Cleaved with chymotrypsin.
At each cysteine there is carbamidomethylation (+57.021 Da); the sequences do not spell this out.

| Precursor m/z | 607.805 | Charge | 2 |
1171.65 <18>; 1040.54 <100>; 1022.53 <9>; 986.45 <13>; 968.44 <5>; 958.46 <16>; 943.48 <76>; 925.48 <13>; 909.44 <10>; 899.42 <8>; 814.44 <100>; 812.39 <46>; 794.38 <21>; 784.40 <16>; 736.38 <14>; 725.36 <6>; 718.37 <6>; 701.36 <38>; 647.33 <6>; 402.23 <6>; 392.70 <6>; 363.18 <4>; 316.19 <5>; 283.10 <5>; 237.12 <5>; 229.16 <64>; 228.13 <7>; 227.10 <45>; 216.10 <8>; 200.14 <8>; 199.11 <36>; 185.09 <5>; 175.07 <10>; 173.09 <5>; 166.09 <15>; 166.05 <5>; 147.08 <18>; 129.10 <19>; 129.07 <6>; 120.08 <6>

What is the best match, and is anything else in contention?
SSPELDRNSPL 99%

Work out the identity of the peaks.
- a2, 147.08
- b2, 175.07
- internal-SP, 185.09
- internal-PE-CO, 199.11
- internal-PE, 227.10
- y2, 229.16
- y3, 316.19
- y6, 701.36
- internal-PELDRN, 725.36
- y7, 814.44
- b8, 899.42
- y8-H2O, 925.48
- y8, 943.48
- a9, 958.46
- b9-H2O, 968.44
- b9, 986.45
- y9-H2O, 1022.53
- y9, 1040.54

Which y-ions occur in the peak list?
y2, y3, y6, y7, y8 and y9.

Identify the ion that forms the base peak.
It is y7 at m/z 814.44: the last 7 residues (LDRNSPL), charge 1+.